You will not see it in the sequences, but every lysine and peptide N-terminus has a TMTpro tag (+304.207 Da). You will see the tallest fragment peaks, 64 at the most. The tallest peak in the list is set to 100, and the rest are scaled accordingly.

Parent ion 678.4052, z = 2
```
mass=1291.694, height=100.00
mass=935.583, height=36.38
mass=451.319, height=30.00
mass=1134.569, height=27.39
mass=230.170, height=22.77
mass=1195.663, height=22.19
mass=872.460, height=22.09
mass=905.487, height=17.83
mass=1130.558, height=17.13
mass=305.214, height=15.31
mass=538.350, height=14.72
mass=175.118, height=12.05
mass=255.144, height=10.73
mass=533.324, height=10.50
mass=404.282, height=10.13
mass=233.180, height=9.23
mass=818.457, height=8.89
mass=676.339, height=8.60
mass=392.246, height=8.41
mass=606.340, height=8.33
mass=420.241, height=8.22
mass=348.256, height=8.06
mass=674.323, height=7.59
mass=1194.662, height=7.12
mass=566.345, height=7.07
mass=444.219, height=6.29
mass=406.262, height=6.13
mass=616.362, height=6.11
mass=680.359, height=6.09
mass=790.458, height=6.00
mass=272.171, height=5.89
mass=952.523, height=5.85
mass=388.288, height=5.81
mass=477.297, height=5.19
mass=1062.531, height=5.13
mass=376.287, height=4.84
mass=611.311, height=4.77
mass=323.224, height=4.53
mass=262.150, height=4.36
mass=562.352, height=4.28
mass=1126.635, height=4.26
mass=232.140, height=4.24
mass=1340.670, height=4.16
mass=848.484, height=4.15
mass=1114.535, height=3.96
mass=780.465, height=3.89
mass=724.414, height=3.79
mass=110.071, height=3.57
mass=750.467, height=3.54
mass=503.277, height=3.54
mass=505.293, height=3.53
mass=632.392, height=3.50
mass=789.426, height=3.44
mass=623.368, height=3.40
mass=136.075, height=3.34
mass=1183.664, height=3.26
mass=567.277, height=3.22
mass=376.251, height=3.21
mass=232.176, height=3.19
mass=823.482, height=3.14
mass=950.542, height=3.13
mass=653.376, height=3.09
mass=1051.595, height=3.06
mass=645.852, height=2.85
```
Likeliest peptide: VEVADSK
Estimated probability: 80%
Observed mass: 1354.796 Da
Fragment assignments: cleaved tag (305.214) | a1 (376.287) | b1 (404.282) | y1 (451.319) | b2 (533.324) | y2 (538.350) | b3 (632.392) | y3 (653.376) | y4 (724.414) | a5 (790.458) | b5 (818.457) | y5 (823.482) | b6 (905.487) | y6 (952.523)

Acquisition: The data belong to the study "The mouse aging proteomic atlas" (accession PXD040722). Taxon: Mus musculus. Proteolysis was carried out with trypsin. Recorded on Orbitrap Fusion Lumos.